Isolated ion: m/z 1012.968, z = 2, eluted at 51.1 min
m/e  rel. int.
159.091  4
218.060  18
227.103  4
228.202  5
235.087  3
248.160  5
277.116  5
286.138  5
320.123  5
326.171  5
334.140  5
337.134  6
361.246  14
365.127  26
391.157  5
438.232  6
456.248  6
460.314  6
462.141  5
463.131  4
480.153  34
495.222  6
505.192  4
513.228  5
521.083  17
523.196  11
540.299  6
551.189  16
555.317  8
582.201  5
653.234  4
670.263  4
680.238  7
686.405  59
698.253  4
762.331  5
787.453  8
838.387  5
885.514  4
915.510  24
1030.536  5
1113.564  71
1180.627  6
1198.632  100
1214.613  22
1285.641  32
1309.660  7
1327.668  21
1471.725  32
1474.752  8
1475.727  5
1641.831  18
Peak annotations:
y2 +TK 248.160
y3 +L 361.246
y4 +V 460.314
y6 +PE 686.405
y7 +T 787.453
y9 +GA 915.510
y10 +D 1030.536
y12 +PA 1198.632
y13 +E 1327.668
b2 +C[+57.0215]G 218.060
b3 +F 365.127
b4 +D 480.153
b5 +A 551.189
b6 +F 698.253
y12-H2O 1180.627
y13-H2O 1309.660
b4-H2O 462.141
a3 337.134
a5 523.196
a6 670.263
int. EP 227.103
int. FE 277.116
int. GFD 320.123
int. PEV 326.171
int. FDA 334.140
int. GFDA 391.157
int. PADGAT 513.228
int. PEVLT 540.299
Peptide call: C[+57.0215]GFDAFEPADGATPEVLTK (0.99)
Molecular formula: C89H133N21O31S | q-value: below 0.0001 | Protein match: Oxidoreductase (CCNA_01178, A0A0H3C6N8) | Location: 125-143

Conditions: This one is from Caulobacter vibrioides. Sample details: strain: NA1000 derivative; material: cells; extract: anti-FLAG co-immunoprecipitation after formaldehyde crosslinking. Digest: trypsin. Measured on Q Exactive Plus (HCD).